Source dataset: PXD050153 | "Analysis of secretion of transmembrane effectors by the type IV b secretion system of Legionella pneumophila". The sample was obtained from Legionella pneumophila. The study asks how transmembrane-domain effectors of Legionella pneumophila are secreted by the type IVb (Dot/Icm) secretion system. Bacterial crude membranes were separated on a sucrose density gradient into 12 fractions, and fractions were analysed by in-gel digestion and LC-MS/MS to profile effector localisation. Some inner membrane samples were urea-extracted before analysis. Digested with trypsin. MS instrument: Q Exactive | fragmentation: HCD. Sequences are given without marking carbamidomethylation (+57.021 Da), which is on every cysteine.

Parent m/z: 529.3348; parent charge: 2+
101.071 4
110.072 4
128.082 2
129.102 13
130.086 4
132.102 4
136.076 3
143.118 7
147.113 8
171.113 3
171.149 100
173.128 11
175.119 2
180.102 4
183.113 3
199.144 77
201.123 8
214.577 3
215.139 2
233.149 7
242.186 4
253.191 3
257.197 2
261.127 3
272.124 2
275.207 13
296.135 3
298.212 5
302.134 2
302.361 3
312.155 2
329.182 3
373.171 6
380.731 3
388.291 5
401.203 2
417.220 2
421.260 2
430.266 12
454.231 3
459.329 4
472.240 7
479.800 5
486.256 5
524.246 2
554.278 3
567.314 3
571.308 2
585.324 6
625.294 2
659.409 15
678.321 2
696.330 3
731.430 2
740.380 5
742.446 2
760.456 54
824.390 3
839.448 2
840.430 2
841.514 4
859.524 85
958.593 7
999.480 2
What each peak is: 147.11 -> y(1)+, 275.21 -> y(2)+, 388.29 -> y(3)+, 459.33 -> y(4)+, 659.41 -> y(6)+, 760.46 -> y(7)+, 380.73 -> y(7)++, 859.52 -> y(8)+, 430.27 -> y(8)++, 958.59 -> y(9)+, 479.80 -> y(9)++, 199.14 -> b(2)+, 298.21 -> b(3)+, 129.10 -> y(1)-H2O+, 130.09 -> y(1)-NH3+, 257.20 -> y(2)-H2O+, 742.45 -> y(7)-H2O+, 841.51 -> y(8)-H2O+, 421.26 -> y(8)-H2O++, 171.15 -> a(2)+, 173.13 -> int. VT-CO, 183.11 -> int. VT-H2O, 201.12 -> int. VT, 242.19 -> int. IK, 272.12 -> int. EAA, 302.13 -> int. TEA, 373.17 -> int. TEAA, 401.20 -> int. VTEA
Candidates: {"VVVTEAAIKK": "99%"}
Mass error: +0.7 ppm
Explained intensity: 79%
Cleavages seen: 8 of 9
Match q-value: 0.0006
Neutral mass: 1056.655 Da
Order not fixed by the main ion series: E5-A6